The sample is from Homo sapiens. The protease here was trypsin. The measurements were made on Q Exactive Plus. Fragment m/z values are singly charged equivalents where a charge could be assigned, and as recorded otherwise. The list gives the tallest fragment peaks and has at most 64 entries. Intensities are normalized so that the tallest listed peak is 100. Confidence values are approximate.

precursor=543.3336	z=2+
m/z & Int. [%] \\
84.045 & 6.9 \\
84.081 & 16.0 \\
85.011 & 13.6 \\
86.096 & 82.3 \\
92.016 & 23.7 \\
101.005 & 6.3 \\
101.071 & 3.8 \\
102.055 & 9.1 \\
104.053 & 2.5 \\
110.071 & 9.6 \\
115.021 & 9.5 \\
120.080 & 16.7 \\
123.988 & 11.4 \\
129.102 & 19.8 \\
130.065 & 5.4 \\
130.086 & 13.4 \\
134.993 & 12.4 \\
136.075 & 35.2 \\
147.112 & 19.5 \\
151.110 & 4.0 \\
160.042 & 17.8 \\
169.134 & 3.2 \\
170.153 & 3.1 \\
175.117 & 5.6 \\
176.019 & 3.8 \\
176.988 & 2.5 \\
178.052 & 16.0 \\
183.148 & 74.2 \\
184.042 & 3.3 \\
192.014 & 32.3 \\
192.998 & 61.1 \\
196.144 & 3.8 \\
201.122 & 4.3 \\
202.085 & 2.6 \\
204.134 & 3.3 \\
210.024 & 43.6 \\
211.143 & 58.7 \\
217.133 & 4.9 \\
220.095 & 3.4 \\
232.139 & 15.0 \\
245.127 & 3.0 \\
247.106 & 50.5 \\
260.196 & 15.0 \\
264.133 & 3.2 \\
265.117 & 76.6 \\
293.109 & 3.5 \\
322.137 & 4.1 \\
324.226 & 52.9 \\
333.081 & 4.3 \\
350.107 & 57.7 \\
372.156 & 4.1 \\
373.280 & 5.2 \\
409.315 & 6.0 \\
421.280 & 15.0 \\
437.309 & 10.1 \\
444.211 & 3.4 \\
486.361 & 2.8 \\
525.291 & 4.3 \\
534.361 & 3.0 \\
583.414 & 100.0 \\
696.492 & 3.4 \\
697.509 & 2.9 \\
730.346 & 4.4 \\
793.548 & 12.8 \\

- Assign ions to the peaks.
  [(84.045, "imm(E-H2O)"), (84.081, "imm(K-NH3)"), (86.096, "imm(L/I)"), (102.055, "a1+"), (129.102, "y1-H2O+"), (130.086, "y1-NH3+"), (136.075, "imm(Y)"), (147.112, "y1+"), (260.196, "y2+"), (265.117, "a2+"), (293.109, "b2+"), (324.226, "internal-LPL"), (372.156, "b3-H2O+"), (373.280, "y3+"), (421.280, "internal-PLPL"), (437.309, "internal-LPLI"), (486.361, "y4+"), (534.361, "internal-PLPLI"), (583.414, "y5+"), (696.492, "y6+"), (793.548, "y7+")]

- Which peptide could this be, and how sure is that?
  - EYPLPLIIK	almost certain, 99%

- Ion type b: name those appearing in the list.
  b2.